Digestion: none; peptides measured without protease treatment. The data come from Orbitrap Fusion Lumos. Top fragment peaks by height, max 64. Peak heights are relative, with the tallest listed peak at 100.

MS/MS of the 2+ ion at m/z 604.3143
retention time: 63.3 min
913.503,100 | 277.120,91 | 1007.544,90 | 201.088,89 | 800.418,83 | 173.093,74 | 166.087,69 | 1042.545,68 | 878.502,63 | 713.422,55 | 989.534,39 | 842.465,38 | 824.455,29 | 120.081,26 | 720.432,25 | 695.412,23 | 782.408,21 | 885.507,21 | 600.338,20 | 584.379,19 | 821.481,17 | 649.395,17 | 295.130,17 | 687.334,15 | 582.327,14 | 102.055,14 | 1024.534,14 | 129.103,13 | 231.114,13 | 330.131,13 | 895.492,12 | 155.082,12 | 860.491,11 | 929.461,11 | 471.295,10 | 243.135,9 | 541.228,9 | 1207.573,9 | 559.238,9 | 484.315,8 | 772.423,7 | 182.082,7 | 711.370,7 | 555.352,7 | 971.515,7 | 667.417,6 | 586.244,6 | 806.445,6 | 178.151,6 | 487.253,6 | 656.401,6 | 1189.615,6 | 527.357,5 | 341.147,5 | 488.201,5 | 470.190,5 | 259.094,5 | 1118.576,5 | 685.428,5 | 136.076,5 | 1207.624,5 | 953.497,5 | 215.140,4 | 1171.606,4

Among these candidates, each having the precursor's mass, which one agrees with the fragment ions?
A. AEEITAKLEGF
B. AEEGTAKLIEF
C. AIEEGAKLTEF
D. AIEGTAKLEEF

Which one? B, AEEGTAKLIEF.

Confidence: 99%
Assigned peaks: y1 (166.087), y2 (295.130), y5 (649.395), y6 (720.432), y7 (821.481), y8 (878.502), y9 (1007.544), b2 (201.088), b3 (330.131), b5 (488.201), b6 (559.238), b7 (687.334), b8 (800.418), b9 (913.503), b10 (1042.545), y2-H2O (277.120), y8-H2O (860.491), y9-H2O (989.534), y10-H2O (1118.576), b5-H2O (470.190), b6-H2O (541.228), b8-H2O (782.408), b9-H2O (895.492), b10-H2O (1024.534), a2 (173.093), a8 (772.423), a9 (885.507), p (1207.624), internal-IE-CO (215.140), internal-IE (243.135), internal-EE (259.094), internal-KLIE (484.315), Imm-E (102.055), Imm-F (120.081)